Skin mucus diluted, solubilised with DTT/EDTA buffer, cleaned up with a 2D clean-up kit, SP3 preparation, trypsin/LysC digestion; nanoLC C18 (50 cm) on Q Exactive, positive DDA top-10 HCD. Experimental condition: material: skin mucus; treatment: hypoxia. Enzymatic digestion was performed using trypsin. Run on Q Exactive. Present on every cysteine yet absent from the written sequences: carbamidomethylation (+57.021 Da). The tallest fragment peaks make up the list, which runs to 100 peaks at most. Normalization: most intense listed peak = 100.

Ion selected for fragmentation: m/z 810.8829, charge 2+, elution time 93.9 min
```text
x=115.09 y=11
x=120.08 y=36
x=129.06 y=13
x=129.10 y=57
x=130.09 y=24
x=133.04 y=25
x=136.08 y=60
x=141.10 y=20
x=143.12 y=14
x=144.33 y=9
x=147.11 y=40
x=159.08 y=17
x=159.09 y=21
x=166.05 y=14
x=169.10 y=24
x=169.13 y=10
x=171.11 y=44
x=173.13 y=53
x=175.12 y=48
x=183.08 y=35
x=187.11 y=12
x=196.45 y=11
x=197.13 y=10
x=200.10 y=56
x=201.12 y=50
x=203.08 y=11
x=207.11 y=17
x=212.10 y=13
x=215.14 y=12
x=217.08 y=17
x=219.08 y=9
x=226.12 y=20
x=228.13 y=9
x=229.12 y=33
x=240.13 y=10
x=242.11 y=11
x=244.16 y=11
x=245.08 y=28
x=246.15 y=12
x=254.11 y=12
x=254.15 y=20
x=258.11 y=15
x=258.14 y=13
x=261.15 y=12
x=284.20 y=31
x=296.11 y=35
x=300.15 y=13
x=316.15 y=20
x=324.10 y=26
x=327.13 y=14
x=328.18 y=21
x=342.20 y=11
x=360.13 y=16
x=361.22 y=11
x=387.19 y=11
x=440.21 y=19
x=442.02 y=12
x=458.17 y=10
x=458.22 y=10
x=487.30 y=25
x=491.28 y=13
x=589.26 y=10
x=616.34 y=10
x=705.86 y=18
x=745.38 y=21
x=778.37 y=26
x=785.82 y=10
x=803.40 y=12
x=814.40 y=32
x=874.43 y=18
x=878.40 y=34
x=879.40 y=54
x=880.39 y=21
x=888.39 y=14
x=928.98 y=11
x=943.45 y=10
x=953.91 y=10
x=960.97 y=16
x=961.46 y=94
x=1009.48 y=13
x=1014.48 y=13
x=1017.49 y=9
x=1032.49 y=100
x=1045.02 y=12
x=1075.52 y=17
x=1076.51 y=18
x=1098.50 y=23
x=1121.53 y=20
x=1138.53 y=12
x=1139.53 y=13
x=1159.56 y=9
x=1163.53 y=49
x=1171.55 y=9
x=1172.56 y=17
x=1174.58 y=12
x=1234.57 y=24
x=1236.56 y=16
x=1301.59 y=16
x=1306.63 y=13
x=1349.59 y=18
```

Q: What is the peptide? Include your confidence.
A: GTLDAMASEEEGALAR
Certainty: confident
Also possible: none in contention

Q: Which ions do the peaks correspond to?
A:
159.08	b2+
175.12	y1+
244.16	a3+
246.15	y2+
254.15	b3-H2O+
258.11	int EGA
300.15	int LDA
387.19	b4+
440.21	b5-H2O+
458.22	b5+
487.30	y5+
589.26	b6+
616.34	y6+
745.38	y7+
874.43	y8+
943.45	y9-H2O+
961.46	y9+
1014.48	y10-H2O+
1032.49	y10+
1163.53	y11+
1234.57	y12+
1349.59	y13+

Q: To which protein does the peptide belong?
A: eEF1A lysine and N-terminal methyltransferase (METTL13, A0A671UZ27), residues 122 to 137.

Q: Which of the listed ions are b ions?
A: b2, b4, b5 and b6.

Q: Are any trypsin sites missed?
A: Missed cleavages: none.

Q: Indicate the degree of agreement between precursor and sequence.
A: Against the calculated m/z of 810.8803, the error is +3.2 ppm.